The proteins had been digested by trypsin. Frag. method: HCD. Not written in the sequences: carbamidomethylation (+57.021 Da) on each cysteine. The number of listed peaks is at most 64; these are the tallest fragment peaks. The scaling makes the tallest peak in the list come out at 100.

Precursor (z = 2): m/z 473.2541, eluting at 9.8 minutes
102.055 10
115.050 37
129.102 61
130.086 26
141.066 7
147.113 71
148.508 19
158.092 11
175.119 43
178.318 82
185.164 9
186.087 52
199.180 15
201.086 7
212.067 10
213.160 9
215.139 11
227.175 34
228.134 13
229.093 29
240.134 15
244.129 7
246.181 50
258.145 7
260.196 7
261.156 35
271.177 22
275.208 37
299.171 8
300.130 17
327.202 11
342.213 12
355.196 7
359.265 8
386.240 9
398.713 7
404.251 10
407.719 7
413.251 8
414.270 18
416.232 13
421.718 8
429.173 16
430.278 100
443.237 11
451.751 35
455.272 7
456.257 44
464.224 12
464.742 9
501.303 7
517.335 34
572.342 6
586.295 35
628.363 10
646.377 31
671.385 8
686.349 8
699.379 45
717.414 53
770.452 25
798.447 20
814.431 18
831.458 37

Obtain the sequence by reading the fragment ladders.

Precursor neutral mass is 944.494 Da (m/z 473.2541, charge state 2+).

y-ion series, C-terminus onward, starting at 19.018 (water plus a proton):
y1 147.113: +128.095 = K
y2 275.208: +128.095 = K
y3 404.251: +129.043 = E
y4 517.335: +113.084 = L/I
y5 646.377: +129.042 = E
y6 717.414: +71.037 = A
y7 831.458: +114.044 = N
Last y ion to whole peptide (MH+): 114.04 = perhaps N, or G + G

b series from the N-terminal end, starting value H+ (1.007):
b 115.050: +114.043 = perhaps N, or G + G
b 229.093: +114.043 = N
b 300.130: +71.037 = A
b 429.173: +129.043 = E

Result: [114.043 Da]NAELEKK, incomplete where a mass is shown. L = Leu or Ile.

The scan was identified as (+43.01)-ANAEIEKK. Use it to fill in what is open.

114.043: (+43.01)-A, 114.043 by calculation
Total: 944.493 Da calculated, 944.494 Da from the precursor.

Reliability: 90%
Peak identities: 102.055: imm. E, 115.050: b1, 129.102: y1-H2O, 130.086: y1-NH3, 147.113: y1, 212.067: b2-NH3, 229.093: b2, 275.208: y2, 300.130: b3, 386.240: y3-H2O, 404.251: y3, 407.719: y7-NH3++, 416.232: y7++, 429.173: b4, 464.742: prec-NH3++, 517.335: y4, 628.363: y5-H2O, 646.377: y5, 717.414: y6, 814.431: y7-NH3, 831.458: y7